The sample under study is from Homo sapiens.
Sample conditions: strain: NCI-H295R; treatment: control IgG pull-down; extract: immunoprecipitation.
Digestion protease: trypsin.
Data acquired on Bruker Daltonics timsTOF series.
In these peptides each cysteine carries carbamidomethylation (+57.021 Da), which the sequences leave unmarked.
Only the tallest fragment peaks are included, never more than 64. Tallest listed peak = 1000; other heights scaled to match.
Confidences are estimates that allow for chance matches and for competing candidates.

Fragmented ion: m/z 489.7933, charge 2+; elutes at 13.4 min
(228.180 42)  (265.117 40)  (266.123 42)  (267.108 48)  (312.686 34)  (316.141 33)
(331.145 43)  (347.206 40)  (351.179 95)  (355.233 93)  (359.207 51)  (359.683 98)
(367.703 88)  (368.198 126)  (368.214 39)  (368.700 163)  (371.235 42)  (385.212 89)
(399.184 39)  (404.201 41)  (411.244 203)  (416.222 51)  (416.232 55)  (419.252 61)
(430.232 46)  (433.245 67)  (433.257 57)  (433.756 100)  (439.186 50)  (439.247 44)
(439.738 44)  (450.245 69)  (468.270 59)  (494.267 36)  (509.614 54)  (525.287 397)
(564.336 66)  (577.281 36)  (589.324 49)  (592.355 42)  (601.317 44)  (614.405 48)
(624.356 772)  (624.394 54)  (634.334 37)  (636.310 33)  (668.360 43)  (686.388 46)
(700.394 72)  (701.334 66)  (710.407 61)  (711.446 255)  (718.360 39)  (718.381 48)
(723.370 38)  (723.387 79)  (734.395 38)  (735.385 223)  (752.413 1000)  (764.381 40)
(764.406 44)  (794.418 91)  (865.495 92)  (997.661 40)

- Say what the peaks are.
  411.244 = y3 | 525.287 = y4 | 624.356 = y5 | 752.413 = y6 | 865.495 = y7 | 433.257 = y7^2+ | 355.233 = b3 | 735.385 = y6-NH3 | 368.198 = y6-NH3^2+ | 351.179 = internal VNH | 450.245 = internal VNHV

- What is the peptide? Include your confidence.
  LLQVNHVR
How sure: 99%